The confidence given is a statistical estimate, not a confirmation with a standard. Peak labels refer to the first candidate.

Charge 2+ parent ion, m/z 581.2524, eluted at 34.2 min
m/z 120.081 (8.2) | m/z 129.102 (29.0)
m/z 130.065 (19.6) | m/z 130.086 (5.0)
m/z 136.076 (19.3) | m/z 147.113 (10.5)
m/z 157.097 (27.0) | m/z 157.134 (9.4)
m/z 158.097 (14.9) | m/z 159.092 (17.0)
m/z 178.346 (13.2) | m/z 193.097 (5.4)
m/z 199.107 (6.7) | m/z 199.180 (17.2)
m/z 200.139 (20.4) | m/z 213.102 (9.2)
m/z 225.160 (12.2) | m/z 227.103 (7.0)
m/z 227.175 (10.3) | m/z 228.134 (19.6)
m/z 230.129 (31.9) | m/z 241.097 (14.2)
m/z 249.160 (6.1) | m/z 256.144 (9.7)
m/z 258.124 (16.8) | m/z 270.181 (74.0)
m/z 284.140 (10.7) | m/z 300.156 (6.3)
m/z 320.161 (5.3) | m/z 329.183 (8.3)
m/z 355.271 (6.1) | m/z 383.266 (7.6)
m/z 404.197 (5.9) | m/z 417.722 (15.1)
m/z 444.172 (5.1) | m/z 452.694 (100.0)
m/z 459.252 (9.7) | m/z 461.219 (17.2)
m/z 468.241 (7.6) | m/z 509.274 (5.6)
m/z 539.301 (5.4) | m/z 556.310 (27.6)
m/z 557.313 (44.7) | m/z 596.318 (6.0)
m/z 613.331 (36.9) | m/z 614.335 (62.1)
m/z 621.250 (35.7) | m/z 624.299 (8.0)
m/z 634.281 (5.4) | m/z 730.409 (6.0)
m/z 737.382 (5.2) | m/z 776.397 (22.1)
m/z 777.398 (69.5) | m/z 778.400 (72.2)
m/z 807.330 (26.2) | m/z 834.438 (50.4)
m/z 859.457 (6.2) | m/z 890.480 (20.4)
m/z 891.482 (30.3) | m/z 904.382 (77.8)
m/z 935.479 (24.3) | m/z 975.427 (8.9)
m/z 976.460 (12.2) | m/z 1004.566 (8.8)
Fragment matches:
ion	m/z
y(7)^2	452.694
y(7)	904.382
y(5)	621.250
a(2)	230.129
y(1)-H2O	129.102
y(6)	807.330
y(4)	461.219
imm(W)	159.092
b(2)	258.124
y(1)	147.113
y(8)	975.427
y(3)	404.197
internal-PWC(+57.02)	444.172
y(1)-NH3	130.086
Proposed peptides:
  WAPWC(+57.02)GPC(+57.02)K - 99%
Mass error: +0.6 ppm | Matched intensity: 29% | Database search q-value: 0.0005 | Order taken from the database: P7-C8

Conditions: Derived from Arabidopsis thaliana. The peptides come from proteins digested with trypsin. Acquired on Orbitrap Fusion Lumos with HCD.